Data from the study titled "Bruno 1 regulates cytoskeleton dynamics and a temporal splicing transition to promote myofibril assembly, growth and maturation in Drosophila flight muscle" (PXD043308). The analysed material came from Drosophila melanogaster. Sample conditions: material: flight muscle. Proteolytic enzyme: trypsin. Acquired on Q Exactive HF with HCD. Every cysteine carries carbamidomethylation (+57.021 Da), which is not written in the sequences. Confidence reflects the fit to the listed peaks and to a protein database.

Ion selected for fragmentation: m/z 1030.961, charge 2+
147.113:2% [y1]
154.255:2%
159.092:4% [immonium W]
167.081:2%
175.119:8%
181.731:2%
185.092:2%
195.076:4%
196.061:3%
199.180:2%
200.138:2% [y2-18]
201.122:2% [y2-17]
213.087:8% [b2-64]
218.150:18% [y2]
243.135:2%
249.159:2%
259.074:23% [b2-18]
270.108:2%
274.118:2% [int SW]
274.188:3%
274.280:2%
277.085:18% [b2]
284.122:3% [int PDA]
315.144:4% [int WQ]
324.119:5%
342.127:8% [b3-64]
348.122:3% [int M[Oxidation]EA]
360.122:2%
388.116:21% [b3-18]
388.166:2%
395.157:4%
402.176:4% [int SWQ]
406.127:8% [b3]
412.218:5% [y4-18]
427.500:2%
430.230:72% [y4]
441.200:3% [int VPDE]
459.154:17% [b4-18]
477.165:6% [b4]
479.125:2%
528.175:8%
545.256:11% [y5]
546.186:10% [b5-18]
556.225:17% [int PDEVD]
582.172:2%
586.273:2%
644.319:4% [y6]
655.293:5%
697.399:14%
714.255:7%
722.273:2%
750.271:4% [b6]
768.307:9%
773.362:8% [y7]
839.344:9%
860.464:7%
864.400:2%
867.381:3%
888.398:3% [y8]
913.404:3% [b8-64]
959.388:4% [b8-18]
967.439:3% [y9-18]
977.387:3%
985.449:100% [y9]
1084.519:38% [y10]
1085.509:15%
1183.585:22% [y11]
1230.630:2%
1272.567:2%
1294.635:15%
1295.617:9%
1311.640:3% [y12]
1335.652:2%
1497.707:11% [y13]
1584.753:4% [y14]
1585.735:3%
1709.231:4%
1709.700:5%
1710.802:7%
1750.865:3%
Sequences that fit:
1. EM[Oxidation]EASWQVVPDEVDPDAK, probability 99%
Molecular formula: C88H133N21O34S
Calculated mass: 2059.9045 Da
Matched intensity: 71%
Neutral mass: 2059.907 Da